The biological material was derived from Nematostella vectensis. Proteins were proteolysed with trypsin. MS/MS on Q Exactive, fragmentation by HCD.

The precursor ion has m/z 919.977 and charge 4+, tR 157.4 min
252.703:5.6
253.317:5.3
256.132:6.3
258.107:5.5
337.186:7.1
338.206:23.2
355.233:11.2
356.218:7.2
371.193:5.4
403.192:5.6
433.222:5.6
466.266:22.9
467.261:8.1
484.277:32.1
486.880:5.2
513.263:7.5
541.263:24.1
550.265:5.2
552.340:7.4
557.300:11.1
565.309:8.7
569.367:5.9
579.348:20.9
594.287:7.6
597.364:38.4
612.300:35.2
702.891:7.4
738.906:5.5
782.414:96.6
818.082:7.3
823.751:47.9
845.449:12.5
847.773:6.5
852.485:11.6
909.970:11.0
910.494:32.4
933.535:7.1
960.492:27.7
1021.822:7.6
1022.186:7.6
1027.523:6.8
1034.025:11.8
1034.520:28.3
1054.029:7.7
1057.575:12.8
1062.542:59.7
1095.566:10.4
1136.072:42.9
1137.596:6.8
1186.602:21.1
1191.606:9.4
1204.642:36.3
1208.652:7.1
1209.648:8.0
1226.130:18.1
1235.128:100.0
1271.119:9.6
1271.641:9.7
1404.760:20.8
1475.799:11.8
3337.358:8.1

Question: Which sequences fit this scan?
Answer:
1. ELLQLPASVGEAPTFGFTEDVASIFFKPQGPLDR: 0.99

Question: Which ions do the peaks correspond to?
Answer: 557.30 y5; 782.41 y7; 1057.58 y9; 1204.64 y10; 1404.76 y12; 702.89 y12^2; 1475.80 y13; 845.45 y15^2; 909.97 y16^2; 960.49 y17^2; 1034.03 y18^2; 1062.54 y19^2; 1136.07 y20^2; 1186.60 y21^2; 1235.13 y22^2; 823.75 y22^3; 1027.52 y29^3; 356.22 b3; 484.28 b4; 597.36 b5; 852.49 b8; 1137.60 b11; 1208.65 b12; 1054.03 y19-NH3^2; 1226.13 y22-H2O^2; 338.21 b3-H2O; 466.27 b4-H2O; 579.35 b5-H2O; 933.54 b9-H2O; 1191.61 b12-NH3; 569.37 a5; 258.11 GEA internal; 355.23 LLQ internal; 541.26 PASVGE internal; 550.27 PTFGF internal; 1034.52 y18^2 isotope; 1209.65 b12 isotope

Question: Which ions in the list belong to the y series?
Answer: y5, y7, y9, y10, y12, y13, y15, y16, y17, y18, y19, y20, y21, y22 and y29.

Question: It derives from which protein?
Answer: ZZ-type domain-containing protein (NEMVEDRAFT_v1g85254, A7RKW6), residues 149 to 182.

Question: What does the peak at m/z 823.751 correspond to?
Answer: m/z 823.751 is labelled y22^3, which refers to the last 22 residues (PTFGFTEDVASIFFKPQGPLDR), charge 3+.